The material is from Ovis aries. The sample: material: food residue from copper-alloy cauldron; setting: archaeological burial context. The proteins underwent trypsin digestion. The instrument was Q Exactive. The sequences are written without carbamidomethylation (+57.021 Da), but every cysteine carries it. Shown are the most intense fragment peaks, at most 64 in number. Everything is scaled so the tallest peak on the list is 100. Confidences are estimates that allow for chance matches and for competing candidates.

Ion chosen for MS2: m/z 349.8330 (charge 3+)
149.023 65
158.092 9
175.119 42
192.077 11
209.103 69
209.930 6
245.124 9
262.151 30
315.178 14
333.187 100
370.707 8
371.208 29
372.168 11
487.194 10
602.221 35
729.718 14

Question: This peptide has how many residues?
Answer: The peptide is 9 residues long.

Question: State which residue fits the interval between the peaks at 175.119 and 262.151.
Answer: A gap of 87.032 fits serine (S), residue mass 87.032.

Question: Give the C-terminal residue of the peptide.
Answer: Arginine (R).

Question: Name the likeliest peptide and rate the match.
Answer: {"AHYDDIASR": 0.99}

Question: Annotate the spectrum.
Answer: 158.092 = y1-NH3+ | 175.119 = y1+ | 209.103 = b2+ | 245.124 = y2-NH3+ | 262.151 = y2+ | 315.178 = y3-H2O+ | 333.187 = y3+ | 372.168 = b3+ | 487.194 = b4+ | 602.221 = b5+

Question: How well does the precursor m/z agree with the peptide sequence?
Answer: The theoretical value, m/z 349.8333, yields a relative error of -0.9 ppm.

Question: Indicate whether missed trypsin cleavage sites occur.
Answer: None present.